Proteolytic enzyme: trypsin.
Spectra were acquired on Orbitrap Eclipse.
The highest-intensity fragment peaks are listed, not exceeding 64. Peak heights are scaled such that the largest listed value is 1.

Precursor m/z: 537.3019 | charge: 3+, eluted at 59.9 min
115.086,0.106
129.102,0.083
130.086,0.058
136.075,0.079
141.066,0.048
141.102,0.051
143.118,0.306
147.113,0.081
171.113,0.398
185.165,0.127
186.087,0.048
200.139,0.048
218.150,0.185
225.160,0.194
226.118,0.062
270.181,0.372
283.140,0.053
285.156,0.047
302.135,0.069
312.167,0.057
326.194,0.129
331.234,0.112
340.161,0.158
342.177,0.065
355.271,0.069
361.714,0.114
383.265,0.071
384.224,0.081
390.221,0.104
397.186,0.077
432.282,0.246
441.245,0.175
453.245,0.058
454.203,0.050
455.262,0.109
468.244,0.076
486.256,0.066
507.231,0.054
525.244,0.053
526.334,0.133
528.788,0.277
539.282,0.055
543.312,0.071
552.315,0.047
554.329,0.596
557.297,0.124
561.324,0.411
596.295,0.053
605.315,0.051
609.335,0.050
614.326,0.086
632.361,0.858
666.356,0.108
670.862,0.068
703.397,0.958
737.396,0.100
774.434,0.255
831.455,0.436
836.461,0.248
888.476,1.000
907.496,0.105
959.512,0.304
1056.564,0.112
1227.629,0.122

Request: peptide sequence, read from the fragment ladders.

A precursor at m/z 537.3019 with charge 3+ means a neutral mass of 1608.884 Da.

Stepping through the y ions from the C-terminus, beginning from water plus a proton (19.018):
y1 147.113: +128.095 = K
y2 218.150: +71.037 = A
y3 331.234: +113.084 = L/I
y4 432.282: +101.048 = T
y5 561.324: +129.042 = E
y6 632.361: +71.037 = A
y7 703.397: +71.036 = A
y8 774.434: +71.037 = A
y9 831.455: +57.021 = G
y10 888.476: +57.021 = G
y11 959.512: +71.036 = A
y12 1056.564: +97.052 = P
y(n) 1227.629: +171.065 = maybe G + N; order not shown
Remaining mass between the last y ion and MH+: 382.26 = an unassigned stretch

The b series is read from the N-terminus and starts from a proton (1.007):
b2 171.113: +170.106 = maybe A + V, or G + L/I; order not shown
b3 270.181: +99.068 = V
b4 383.265: +113.084 = L/I
b(n) 554.329: +171.064 = maybe G + N; order not shown
b(n) 836.461: +282.132 = an unassigned stretch
b(n) 907.496: +71.035 = A

Combined: (170.106 Da)VL(171.064 Da)PAGGAAAETLAK. These steps give only the mass of each gap. Mass does not tell L from I, so L stands for either.

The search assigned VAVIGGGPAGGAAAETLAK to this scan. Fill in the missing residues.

The gap of 170.106 is VA, calculated 170.106.
The gap of 171.064 is GGG, calculated 171.064.
Calculated mass 1608.884 Da; observed 1608.884 Da.

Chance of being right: 0.99
Fragment annotation:
- 147.113: y1
- 218.150: y2
- 331.234: y3
- 432.282: y4
- 561.324: y5
- 632.361: y6
- 703.397: y7
- 774.434: y8
- 831.455: y9
- 888.476: y10
- 959.512: y11
- 1056.564: y12
- 528.788: y12 2+
- 557.297: y13 2+
- 1227.629: y15
- 670.862: y16 2+
- 171.113: b2
- 270.181: b3
- 383.265: b4
- 554.329: b7
- 836.461: b11
- 907.496: b12
- 129.102: y1-H2O
- 130.086: y1-NH3
- 200.139: y2-H2O
- 543.312: y5-H2O
- 605.315: y15-H2O 2+
- 143.118: a2
- 355.271: a4
- 526.334: a7
- 186.087: internal AGG
- 226.118: internal GPA
- 283.140: internal GGPA
- 285.156: internal IGGG
- 302.135: internal AET